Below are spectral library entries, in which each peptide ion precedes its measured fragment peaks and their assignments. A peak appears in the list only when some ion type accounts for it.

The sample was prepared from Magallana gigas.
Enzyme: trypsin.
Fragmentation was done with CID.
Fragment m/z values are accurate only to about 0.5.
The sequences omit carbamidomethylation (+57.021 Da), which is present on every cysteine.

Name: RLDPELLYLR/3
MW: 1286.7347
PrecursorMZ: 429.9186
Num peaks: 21
282.7 15 y4++
288.2 11 y2
306.3 9 b5++
339.4 26 y5++
362.8 28 b6++
385.2 5 b3
419.4 100 b7++
451.3 81 y3
465.2 5 b4-NH3
482.4 3 b4
500.9 25 b8++ or y8-H2O++
557.4 12 b9++ or y9-H2O++
564.3 48 y4
565.3 10 y4 iso1
611.3 37 b5
612.3 8 b5 iso1
677.4 10 y5
678.5 4 y5 iso1
724.3 37 b6
725.3 13 b6 iso1
837.5 3 b7
P(correct): 99%

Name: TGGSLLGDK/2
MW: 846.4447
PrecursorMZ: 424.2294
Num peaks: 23
131.1 2 a2
147.2 2 y1
159.1 10 b2
216.1 3 b3
244.1 2 y2-H2O
303.2 3 b4
319.2 12 y3
415.4 100 precursor-H2O++
432.3 9 y4
433.3 2 y4 iso1
511.3 6 b6-H2O
529.3 5 b6
545.3 8 y5
546.4 3 y5 iso1
586.3 2 b7
632.4 18 y6
633.4 2 y6 iso1
689.4 40 y7
690.4 11 y7 iso1
701.4 6 b8
702.4 2 b8 iso1
746.4 12 y8
747.4 4 y8 iso1
P(correct): 99%

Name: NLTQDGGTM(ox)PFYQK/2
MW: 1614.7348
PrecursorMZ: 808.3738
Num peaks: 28
275.3 6 y2
438.2 18 y3
572.3 11 b5
644.2 7 y11++
682.3 100 y5
683.4 29 y5 iso1
685.9 19 y12-H2O++
694.9 75 y12++
751.5 8 y13++
787.4 6 b8
799.2 49 precursor-H2O++
829.4 19 y6
916.3 28 b9-H2O
930.4 9 y7
934.3 26 b9
935.4 12 b9 iso1
969.4 7 y8-H2O
987.4 10 y8
988.5 7 y8 iso1
1044.4 33 y9
1045.4 14 y9 iso1
1159.4 29 y10
1287.5 17 y11
1288.5 8 y11 iso1
1324.6 6 b12-NH3
1341.5 8 b12
1388.5 13 y12
1389.5 7 y12 iso1
P(correct): 99%

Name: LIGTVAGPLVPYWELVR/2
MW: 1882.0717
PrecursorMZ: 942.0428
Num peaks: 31
456.3 3 a5
466.3 10 b5-H2O
484.3 4 b5
516.3 3 y4
537.3 16 b6-H2O
538.4 4 b6-H2O iso1
555.2 7 b6
584.4 2 a7
594.3 14 b7-H2O
595.4 4 b7-H2O iso1
804.5 9 b9-H2O
805.5 3 b9-H2O iso1
822.5 5 b9
885.6 5 y16++
903.5 39 b10-H2O
904.5 19 b10-H2O iso1
921.5 16 b10
922.5 8 b10 iso1
933.1 12 precursor-H2O++
962.4 100 y7
963.5 47 y7 iso1
1061.5 11 y8
1062.6 7 y8 iso1
1271.7 54 y10
1272.7 41 y10 iso1
1328.6 58 y11
1329.7 43 y11 iso1
1399.7 41 y12
1400.7 34 y12 iso1
1498.8 4 y13
1499.8 4 y13 iso1
P(correct): 99%